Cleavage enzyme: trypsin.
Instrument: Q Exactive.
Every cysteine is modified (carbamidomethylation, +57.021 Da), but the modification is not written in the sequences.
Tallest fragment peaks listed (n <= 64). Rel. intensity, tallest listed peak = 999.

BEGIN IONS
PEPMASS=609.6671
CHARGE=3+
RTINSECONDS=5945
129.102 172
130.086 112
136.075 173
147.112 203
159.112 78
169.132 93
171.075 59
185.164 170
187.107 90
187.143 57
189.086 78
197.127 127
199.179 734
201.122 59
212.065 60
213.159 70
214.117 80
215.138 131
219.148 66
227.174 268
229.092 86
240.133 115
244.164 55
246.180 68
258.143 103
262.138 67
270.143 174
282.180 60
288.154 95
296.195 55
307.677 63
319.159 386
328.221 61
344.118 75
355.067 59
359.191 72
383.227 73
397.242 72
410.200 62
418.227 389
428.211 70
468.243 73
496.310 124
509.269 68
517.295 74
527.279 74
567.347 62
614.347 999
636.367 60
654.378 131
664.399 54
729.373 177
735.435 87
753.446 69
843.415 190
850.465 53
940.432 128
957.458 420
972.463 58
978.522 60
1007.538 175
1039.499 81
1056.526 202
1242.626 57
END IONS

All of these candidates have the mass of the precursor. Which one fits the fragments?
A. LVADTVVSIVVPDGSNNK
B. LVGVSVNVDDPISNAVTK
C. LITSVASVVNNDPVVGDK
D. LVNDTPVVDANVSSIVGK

Pick C, LITSVASVVNNDPVVGDK. The b and y ion matches total 2 for A, 2 for B, 14 for C and 2 for D.

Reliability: 0.99
Explained peaks: 614.347 y6; 199.179 a2; 957.458 y9; 418.227 y4; 319.159 y3; 227.174 b2; 147.112 y1; 1056.526 y10; 843.415 y8; 729.373 y7; 270.143 int TSV-H2O; 129.102 y1-H2O; 215.138 int IT; 654.378 b7-H2O; 940.432 y9-NH3; 197.127 int PV; 496.310 b5-H2O; 240.133 int SVA-H2O; 130.086 y1-NH3; 258.143 int SVA; 288.154 int TSV; 169.132 int PV-CO; 187.107 int SV; 229.092 int NN; 1039.499 y10-NH3; 214.117 int VN; 189.086 int TS; 159.112 int SV-CO; 344.118 int NND; 517.295 y5; 468.243 int PVVGD; 397.242 b4-H2O; 359.191 int TSVA; 753.446 b8-H2O; 262.138 y2; 307.677 y6 2+; 567.347 b6-H2O; 328.221 b3; 171.075 int TS-H2O; 1242.626 y12; 187.143 int IT-CO; 296.195 int PVV